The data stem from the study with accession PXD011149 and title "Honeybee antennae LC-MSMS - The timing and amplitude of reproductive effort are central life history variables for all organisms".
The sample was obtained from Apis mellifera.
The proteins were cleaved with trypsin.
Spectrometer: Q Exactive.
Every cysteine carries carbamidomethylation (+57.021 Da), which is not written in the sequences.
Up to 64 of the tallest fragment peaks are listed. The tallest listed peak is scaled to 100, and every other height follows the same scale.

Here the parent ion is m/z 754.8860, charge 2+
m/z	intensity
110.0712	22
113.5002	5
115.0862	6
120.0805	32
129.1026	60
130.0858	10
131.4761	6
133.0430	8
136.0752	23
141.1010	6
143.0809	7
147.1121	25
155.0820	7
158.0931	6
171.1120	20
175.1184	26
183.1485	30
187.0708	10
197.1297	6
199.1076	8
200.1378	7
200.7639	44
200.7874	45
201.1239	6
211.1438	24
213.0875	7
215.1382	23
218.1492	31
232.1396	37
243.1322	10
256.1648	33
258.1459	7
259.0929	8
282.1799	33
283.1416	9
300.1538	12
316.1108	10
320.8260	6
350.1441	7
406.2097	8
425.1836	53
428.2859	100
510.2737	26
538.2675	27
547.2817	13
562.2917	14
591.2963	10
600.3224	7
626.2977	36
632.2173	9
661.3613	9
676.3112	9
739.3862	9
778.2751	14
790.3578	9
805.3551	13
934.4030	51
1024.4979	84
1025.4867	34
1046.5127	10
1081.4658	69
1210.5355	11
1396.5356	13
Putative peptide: AALAGTPGMIGYGMAK
Confidence in the match: firm
Close rivals: none
Mods: none; Bond coverage: 8 of 15; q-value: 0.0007; Precursor neutral mass: 1507.757 Da
Matched peaks: 115.0862 a2, 129.1026 y1-H2O, 130.0858 y1-NH3, 136.0752 imm Y, 143.0809 b2, 147.1121 y1, 200.1378 y2-H2O, 201.1239 y2-NH3, 218.1492 y2, 256.1648 b3, 406.2097 y4, 626.2977 y6, 739.3862 y7, 1024.4979 y10